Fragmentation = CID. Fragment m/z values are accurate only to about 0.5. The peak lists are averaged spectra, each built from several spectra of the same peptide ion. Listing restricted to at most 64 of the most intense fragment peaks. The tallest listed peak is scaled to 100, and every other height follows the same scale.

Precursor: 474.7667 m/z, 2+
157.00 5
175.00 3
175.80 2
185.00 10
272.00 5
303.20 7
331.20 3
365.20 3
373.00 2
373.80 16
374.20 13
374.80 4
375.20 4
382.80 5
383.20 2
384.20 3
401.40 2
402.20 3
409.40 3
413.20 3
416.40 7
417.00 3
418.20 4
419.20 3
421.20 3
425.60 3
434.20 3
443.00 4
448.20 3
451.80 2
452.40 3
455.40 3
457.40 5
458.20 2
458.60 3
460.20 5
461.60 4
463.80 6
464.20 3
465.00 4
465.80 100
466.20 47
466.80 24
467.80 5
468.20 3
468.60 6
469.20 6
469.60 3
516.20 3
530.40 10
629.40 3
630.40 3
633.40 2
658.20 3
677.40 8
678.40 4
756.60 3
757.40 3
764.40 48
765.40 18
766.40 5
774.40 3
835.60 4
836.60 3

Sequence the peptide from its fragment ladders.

With m/z 474.7667 and charge 2+, the precursor has a neutral mass of 947.519 Da.

Starting from water plus a proton (19.018), the y series reads from the C-terminus:
y1 175.00: +155.98 = R
y2 303.20: +128.20 = K/Q
y3 416.40: +113.20 = L/I
y4 530.40: +114.00 = N
y5 677.40: +147.00 = F
y6 764.40: +87.00 = S
y7 835.60: +71.20 = A
MH+ - last y ion: 112.93 = L/I

Start at 1.007 (a proton) and follow the b series from the N-terminus:
b2 185.00: +183.99 = a gap that could be A + L/I, or P + S
b? 774.40: +589.40 = an open gap
Last b ion to MH+ minus water: 156.12 = R

The spectrum is assigned to IASFNIQR, calculated mass 947.519 Da. Caveat: nothing in these steps tells L from I or K from Q.

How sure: 99%
Labelled peaks: 465.80: precursor-H2O++, 764.40: y6+, 765.40: y6+ 13C, 373.80: y6-H2O++, 185.00: b2+, 530.40: y4+, 677.40: y5+, 303.20: y2+, 416.40: y3+, 678.40: y5+ 13C, 835.60: y7+, 175.00: y1+, 774.40: b7+, 516.20: b5-NH3+, 629.40: b6-NH3+